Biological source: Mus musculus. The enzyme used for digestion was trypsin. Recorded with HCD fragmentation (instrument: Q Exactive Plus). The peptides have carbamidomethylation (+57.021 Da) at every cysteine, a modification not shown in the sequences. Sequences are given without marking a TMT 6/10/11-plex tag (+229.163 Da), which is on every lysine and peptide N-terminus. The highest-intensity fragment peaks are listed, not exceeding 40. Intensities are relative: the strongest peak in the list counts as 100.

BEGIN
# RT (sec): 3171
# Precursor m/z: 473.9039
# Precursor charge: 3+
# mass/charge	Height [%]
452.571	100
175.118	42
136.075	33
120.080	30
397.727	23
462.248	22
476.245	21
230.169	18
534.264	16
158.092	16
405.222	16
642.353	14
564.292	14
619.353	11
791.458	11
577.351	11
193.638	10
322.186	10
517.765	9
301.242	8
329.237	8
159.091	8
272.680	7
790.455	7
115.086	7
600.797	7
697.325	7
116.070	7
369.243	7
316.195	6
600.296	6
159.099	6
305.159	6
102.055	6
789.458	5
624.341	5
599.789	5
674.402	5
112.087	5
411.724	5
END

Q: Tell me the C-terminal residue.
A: Arginine, i.e. R.

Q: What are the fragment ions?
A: 102.055: E immonium, 112.087: R-NH3 immonium, 120.080: F immonium, 136.075: Y immonium, 158.092: y1-NH3, 159.091: W immonium, 175.118: y1, 193.638: b1++, 230.169: whole tag, 305.159: y2-NH3, 322.186: y2, 405.222: y3-CH4SO, 411.724: b4++, 452.571: prec-CH4SO+++, 476.245: b5++, 534.264: y4-CH4SO, 642.353: b3-NH3, 697.325: y5-CH4SO

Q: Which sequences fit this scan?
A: RWSYEM(ox)FR (firm, 99%)

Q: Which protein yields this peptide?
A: Acetyl-CoA carboxylase 1 (Acaca, Q5SWU9), residues 138 to 145.

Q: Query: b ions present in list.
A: b1, b4 and b5.

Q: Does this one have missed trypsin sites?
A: missed=1; after R1.

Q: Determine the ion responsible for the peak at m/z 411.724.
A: The identity of the m/z 411.724 peak is b4++: the first 4 residues (RWSY), charge 2+.